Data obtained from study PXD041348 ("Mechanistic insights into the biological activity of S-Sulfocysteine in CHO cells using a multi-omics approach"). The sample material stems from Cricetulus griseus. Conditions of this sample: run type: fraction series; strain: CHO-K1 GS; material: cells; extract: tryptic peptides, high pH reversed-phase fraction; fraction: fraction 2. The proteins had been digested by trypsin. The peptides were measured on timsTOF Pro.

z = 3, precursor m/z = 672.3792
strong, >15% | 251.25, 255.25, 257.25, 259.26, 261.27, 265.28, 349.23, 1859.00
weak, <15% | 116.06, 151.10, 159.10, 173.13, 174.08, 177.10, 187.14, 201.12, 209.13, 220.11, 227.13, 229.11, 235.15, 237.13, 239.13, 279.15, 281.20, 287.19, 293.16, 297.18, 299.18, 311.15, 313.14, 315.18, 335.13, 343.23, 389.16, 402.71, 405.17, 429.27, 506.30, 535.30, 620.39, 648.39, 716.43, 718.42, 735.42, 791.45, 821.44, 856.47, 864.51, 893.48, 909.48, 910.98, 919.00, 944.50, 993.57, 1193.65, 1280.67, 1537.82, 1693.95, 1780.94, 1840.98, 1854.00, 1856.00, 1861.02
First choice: [+304.2071]-ETLSSSLEEQK[+304.2071]R, 90%
Elemental formula: C73[13C]14H149N19[15N]4O30 | Error: -1.7 ppm | Matched intensity: 3% | Precursor neutral mass: 2014.116 Da | Order not fixed by the main ion series: Q10-R12
Interpreted peaks: 535.30 is b2; 620.39 is a3; 648.39 is b3; 735.42 is b4; 791.45 is y11++; 864.51 is y4; 909.48 is b6; 993.57 is y5; 1280.67 is b9